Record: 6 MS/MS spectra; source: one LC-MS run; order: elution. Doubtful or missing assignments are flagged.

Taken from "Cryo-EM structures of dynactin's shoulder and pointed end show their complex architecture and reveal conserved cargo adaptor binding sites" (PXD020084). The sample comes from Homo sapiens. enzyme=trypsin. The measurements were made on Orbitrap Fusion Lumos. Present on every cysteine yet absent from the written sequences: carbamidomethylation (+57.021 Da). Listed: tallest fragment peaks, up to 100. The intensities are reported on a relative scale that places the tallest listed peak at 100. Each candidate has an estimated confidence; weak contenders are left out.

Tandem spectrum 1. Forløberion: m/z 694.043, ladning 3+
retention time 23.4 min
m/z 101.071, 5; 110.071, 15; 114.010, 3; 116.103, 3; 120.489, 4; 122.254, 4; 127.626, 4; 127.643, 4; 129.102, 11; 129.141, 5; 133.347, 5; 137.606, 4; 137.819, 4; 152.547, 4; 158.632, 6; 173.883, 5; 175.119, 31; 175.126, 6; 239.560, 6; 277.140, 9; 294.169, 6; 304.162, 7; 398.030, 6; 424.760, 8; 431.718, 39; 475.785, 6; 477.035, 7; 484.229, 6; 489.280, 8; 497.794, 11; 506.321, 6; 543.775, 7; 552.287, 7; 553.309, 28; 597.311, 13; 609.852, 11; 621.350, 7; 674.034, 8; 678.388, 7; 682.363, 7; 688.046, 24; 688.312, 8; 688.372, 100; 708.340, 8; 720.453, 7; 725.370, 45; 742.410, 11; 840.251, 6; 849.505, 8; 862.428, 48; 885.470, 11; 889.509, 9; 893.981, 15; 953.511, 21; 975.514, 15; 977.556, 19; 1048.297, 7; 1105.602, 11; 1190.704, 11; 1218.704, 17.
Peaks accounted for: precursor-NH3³⁺ = 688.372, b10 = 862.428, b10²⁺ = 431.718, y1 = 175.119, y11²⁺ = 553.309, precursor-H2O³⁺ = 688.046, b21²⁺ = 953.511, y12 = 1218.704, b11 = 975.514, y11 = 1105.602, y12²⁺ = 609.852, Imm-Q = 101.071
ID: GPPRGGPGGELPRGPQAGLGPR
ID confidence: 0.30
Next best: none
Neutral mass: 2079.107 Da

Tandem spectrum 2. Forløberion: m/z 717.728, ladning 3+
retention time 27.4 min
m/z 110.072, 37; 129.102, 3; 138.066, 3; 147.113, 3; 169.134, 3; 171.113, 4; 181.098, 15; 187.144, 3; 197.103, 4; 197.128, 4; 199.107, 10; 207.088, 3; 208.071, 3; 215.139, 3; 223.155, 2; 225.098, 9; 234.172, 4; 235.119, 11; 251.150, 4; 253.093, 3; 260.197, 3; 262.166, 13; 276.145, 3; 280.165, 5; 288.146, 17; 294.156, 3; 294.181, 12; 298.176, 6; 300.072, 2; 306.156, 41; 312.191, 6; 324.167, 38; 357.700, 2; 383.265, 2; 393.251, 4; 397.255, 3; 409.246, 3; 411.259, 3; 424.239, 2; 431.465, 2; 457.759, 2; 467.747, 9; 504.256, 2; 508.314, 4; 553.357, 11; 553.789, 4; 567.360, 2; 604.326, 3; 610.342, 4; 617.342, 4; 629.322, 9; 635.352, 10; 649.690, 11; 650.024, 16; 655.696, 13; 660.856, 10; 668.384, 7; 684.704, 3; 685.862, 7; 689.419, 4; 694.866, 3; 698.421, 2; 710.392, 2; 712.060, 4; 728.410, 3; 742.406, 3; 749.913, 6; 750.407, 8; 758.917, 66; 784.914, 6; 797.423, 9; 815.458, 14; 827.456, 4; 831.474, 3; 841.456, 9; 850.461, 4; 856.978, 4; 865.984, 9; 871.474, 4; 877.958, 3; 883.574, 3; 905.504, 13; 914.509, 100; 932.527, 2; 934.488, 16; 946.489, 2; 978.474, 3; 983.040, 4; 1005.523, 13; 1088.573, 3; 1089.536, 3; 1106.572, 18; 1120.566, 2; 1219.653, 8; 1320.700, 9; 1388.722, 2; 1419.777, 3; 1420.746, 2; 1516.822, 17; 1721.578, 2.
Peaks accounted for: none
ID: unidentified
Neutral mass: 2150.162 Da

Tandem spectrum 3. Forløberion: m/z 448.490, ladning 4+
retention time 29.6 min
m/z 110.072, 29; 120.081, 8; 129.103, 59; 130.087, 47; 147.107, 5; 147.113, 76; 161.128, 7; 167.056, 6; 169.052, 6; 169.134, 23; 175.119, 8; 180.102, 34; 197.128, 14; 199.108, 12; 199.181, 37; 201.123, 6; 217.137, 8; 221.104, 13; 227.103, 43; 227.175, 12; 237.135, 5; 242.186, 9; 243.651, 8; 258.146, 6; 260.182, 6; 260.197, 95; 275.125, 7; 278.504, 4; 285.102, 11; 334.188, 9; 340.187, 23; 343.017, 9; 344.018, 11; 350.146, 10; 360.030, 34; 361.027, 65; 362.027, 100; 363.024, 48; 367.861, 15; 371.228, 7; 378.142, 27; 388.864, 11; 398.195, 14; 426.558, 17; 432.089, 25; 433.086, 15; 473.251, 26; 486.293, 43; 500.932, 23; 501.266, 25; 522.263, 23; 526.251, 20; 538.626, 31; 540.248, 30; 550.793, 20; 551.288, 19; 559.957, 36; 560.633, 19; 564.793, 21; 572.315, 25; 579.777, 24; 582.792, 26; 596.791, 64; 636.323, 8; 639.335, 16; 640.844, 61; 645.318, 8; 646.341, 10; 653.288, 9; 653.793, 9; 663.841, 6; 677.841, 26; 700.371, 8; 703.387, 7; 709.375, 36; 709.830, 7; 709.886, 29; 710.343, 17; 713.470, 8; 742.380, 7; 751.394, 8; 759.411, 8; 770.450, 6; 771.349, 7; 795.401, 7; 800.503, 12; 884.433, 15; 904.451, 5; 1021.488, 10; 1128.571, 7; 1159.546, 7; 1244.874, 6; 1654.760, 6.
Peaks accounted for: y2 = 260.197, y1 = 147.113, b9²⁺ = 596.791, y10²⁺ = 640.844, y1-H2O = 129.103, y1-NH3 = 130.087, y4 = 486.293, a2 = 199.181, y13³⁺ = 559.957, y11²⁺ = 709.375, Imm-H = 110.072, y11³⁺ = 473.251, y9²⁺ = 572.315, y12³⁺ = 522.263, LPE internal = 340.187, b9³⁺ = 398.195, b2 = 227.175, y2-H2O = 242.186, y4²⁺ = 243.651, y11-H2O²⁺ = 700.371, y6 = 759.411, y3-H2O = 371.228, b9-CH4SO = 1128.571, y6-NH3 = 742.380
ID: LLM[Oxidation]HHIRDCLPELK
ID confidence: 0.99
Next best: none
Formula: C78H131N23O21S2
Neutral mass: 1789.931 Da

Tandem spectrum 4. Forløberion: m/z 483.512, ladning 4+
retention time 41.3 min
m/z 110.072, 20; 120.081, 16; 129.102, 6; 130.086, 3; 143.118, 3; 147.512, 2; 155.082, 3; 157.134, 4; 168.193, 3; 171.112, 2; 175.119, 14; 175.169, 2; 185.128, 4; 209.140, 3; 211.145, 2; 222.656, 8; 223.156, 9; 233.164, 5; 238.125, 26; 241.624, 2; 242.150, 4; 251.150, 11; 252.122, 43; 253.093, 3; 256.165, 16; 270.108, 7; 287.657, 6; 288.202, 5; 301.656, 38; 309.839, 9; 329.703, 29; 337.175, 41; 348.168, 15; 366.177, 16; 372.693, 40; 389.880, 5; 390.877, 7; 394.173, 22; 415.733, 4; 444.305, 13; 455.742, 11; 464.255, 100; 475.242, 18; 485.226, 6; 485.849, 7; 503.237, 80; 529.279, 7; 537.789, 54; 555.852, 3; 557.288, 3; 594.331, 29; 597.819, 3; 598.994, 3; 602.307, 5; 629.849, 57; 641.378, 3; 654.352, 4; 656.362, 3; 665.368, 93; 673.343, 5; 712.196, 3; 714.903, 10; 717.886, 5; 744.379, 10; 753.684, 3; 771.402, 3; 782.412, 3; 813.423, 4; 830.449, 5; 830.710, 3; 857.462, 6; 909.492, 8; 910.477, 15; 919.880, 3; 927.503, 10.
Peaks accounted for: y8²⁺ = 464.255, y12²⁺ = 665.368, b4 = 503.237, y11²⁺ = 629.849, y9²⁺ = 537.789, b4²⁺ = 252.122, b6²⁺ = 337.175, b7²⁺ = 372.693, b5²⁺ = 301.656, y5²⁺ = 329.703, y10²⁺ = 594.331, Imm-H = 110.072, a4 = 475.242, Imm-F = 120.081, AAL internal = 256.165, b3 = 366.177, y8-NH3 = 910.477, b3-H2O = 348.168, y1 = 175.119, y3 = 444.305, y8-NH3²⁺ = 455.742, b2 = 251.150, y13²⁺ = 714.903, y8 = 927.503, b7 = 744.379, a2 = 223.156, y8³⁺ = 309.839, y8-H2O = 909.492, y3²⁺ = 222.656, PGD internal = 270.108, y9-NH3²⁺ = 529.279, b4-H2O = 485.226, b8 = 857.462, b5 = 602.307, y7 = 830.449, b6 = 673.343, y2 = 288.202, AL-CO internal = 157.134, y7-NH3 = 813.423, y7²⁺ = 415.733, AL internal = 185.128, VAA internal = 242.150, DH internal = 253.093, y12-H2O²⁺ = 656.362, y5-NH3 = 641.378, VA-CO internal = 143.118, PG internal = 155.082, VA internal = 171.112
ID: HLDHVAALFPGDVDRLR
ID confidence: 0.99
Next best: none
Formula: C86H135N27O24
Neutral mass: 1930.019 Da

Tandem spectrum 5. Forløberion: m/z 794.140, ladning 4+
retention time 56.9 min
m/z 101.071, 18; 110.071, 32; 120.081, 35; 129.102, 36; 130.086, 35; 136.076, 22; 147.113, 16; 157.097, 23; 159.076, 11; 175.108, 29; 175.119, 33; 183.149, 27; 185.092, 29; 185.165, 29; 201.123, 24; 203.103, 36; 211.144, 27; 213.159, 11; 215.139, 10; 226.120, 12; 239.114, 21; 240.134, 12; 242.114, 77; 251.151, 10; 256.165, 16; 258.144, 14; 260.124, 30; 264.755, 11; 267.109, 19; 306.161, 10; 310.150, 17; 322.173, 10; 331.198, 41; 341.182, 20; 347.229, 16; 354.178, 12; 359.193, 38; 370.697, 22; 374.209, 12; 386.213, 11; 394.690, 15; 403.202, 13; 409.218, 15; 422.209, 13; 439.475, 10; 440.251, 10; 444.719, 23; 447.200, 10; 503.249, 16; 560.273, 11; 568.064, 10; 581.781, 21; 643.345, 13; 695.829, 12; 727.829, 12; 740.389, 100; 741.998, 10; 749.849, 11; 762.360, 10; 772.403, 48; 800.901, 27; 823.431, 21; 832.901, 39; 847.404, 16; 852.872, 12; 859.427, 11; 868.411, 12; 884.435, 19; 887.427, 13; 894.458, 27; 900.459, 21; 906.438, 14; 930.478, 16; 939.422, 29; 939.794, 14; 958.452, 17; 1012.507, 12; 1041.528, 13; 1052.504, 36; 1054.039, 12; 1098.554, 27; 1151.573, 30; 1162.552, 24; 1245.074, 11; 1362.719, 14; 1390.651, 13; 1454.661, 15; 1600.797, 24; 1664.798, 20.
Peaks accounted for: y6 = 740.389, b3-H2O = 242.114, a4 = 331.198, y14²⁺ = 832.901, b4 = 359.193, b2 = 203.103, Imm-F = 120.081, y1 = 175.119, Imm-H = 110.071, b3 = 260.124, a2 = 175.108, b2-H2O = 185.092, y14-CH4SO²⁺ = 800.901, y8-CH4SO = 894.458, y10-CH4SO = 1098.554, y14-CH4SO = 1600.797, y10 = 1162.552, y6²⁺ = 370.697, Imm-Y = 136.076, y10²⁺ = 581.781, y7-CH4SO = 823.431, y14 = 1664.798, b4-H2O = 341.182, y8 = 958.452, THA internal = 310.150, GVV internal = 256.165, PIYE internal = 503.249, VTHA internal = 409.218, y12 = 1454.661, TGV internal = 258.144, y9-CH4SO = 1041.528, y5 = 643.345, y7 = 887.427, y12²⁺ = 727.829, y12-CH4SO²⁺ = 695.829, y24³⁺ = 868.411, TGV-H2O internal = 240.134, PIY internal = 374.209, PIYEG internal = 560.273, b5-H2O = 440.251, y2 = 306.161, y5²⁺ = 322.173
ID: TTGVVLDSGDGVTHAVPIYEGFAM[Oxidation]PHSIMR
ID confidence: 0.90
Next best: none
Formula: C139H217N37O44S2
Neutral mass: 3172.531 Da

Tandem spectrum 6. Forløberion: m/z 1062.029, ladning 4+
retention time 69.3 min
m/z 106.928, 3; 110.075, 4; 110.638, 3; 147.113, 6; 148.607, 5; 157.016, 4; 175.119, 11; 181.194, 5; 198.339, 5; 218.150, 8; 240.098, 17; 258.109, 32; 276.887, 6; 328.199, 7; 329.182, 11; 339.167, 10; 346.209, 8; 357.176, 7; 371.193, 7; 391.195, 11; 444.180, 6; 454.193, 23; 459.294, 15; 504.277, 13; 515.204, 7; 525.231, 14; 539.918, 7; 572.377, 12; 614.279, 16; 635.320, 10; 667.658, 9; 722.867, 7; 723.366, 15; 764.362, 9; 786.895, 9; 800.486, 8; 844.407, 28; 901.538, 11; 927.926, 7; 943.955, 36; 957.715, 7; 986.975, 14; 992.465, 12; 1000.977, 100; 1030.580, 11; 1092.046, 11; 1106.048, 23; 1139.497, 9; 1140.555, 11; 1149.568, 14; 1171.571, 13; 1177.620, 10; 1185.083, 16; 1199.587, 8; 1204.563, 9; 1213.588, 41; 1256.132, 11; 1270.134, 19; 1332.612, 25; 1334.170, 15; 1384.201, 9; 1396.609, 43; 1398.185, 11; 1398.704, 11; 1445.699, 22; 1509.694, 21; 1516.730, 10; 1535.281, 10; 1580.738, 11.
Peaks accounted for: b17²⁺ = 1000.977, b22²⁺ = 1213.588, b16²⁺ = 943.955, b14²⁺ = 844.407, b19²⁺ = 1106.048, b23²⁺ = 1270.134, b21²⁺ = 1185.083, b24²⁺ = 1334.170, y4 = 459.294, b20²⁺ = 1149.568, b17-NH3²⁺ = 992.465, y5 = 572.377, y8 = 901.538, b26²⁺ = 1398.185, y3-NH3 = 329.182, y9 = 1030.580, b20-H2O²⁺ = 1140.555, y10 = 1177.620, b17³⁺ = 667.658, b13²⁺ = 786.895, y3 = 346.209, y7 = 800.486, y2 = 218.150, b12²⁺ = 722.867, y3-H2O = 328.199, y1 = 147.113
ID: RLTELETAVRCDQDAQNPLSAGLQGACLM[Oxidation]ETVELLQAK
ID confidence: 0.99
Next best: none
Formula: C176H298N52O63S3
Neutral mass: 4244.087 Da